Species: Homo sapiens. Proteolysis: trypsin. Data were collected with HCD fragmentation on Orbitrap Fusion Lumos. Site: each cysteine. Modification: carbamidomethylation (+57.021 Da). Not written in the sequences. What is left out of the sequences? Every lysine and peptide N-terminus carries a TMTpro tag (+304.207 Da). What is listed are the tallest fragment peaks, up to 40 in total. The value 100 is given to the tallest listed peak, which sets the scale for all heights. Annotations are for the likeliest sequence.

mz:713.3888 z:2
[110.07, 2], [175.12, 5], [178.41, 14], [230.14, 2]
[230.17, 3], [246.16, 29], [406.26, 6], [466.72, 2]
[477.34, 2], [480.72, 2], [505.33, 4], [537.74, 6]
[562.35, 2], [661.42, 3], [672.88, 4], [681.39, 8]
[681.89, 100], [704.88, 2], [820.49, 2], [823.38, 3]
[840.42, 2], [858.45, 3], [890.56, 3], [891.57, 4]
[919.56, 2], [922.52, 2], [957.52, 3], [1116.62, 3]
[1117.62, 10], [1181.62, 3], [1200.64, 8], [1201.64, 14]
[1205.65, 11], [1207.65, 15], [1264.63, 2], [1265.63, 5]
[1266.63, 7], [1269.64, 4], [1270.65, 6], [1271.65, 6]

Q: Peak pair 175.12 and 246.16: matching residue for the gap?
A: Delta = 71.04; match: alanine (A) (residue mass 71.04).

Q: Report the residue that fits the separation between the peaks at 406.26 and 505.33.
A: gap=99.07; residue=valine (V); residue mass=99.07

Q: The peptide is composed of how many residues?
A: Peptide length = 11 residues.

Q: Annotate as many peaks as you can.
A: 175.12 = y1 +R, 246.16 = y2 +A, 406.26 = b1 +T, 505.33 = b2 +V, 562.35 = b3 +G, 661.42 = b4 +V, 1116.62 = b9-CH4SO, 477.34 = a2, 681.39 = p-CH4SO^2

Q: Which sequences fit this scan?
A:
  TVGVGTVM[Oxidation]DAR	firm, 99%

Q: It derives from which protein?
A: Glucosamine-6-phosphate deaminase 1 (GNPDA1, P46926), residues 187 to 197; it is shared, with other genes numbering 1.